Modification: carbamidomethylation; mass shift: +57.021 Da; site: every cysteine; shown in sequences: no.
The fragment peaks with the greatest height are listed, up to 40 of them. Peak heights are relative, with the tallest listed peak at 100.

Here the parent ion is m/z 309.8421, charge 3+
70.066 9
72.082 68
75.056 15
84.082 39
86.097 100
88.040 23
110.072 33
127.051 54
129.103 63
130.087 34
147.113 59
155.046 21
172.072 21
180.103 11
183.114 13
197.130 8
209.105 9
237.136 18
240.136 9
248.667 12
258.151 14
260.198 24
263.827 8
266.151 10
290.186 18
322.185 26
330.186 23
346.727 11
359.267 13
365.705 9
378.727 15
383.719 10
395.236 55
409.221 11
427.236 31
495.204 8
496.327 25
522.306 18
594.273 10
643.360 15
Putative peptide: GNLM(ox)HVLK
Estimated probability: 0.99
Calculated mass: 926.5008 Da; Matched intensity: 67%; Bonds covered: 6 of 7; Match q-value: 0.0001; Source protein: Receptor-interacting serine/threonine-protein kinase 1 (RIPK1, Q13546); Position in protein: 98-105; Measured neutral mass: 926.504 Da
Marked peaks:
70.066 9 ?
72.082 68 imm(V)
75.056 15 ?
84.082 39 imm(K-NH3)
86.097 100 imm(L/I)
88.040 23 ?
110.072 33 imm(H)
127.051 54 ?
129.103 63 y1-H2O
130.087 34 y1-NH3
147.113 59 y1
155.046 21 b2-NH3
172.072 21 b2
180.103 11 ?
183.114 13 ?
197.130 8 ?
209.105 9 ?
237.136 18 internal-HV
240.136 9 ?
248.667 12 y4 2+
258.151 14 ?
260.198 24 y2
263.827 8 ?
266.151 10 ?
290.186 18 y5-CH4SO 2+
322.185 26 y5 2+
330.186 23 ?
346.727 11 y6-CH4SO 2+
359.267 13 y3
365.705 9 ?
378.727 15 y6 2+
383.719 10 ?
395.236 55 ?
409.221 11 ?
427.236 31 y7-NH3 2+
495.204 8 ?
496.327 25 y4
522.306 18 ?
594.273 10 ?
643.360 15 y5

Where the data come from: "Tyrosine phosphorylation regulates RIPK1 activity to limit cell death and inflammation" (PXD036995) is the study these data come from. Derived from Homo sapiens. Experimental condition: strain: HEK293T; material: cells; genotype: overexpression of Flag-tagged human RIPK1; treatment: anti-Flag pull-down of Flag-RIPK1; extract: anti-Flag immunoprecipitate, in-gel tryptic digest. Proteolysis: trypsin. Mass spectrometer: Orbitrap Fusion. Fragmentation method: HCD.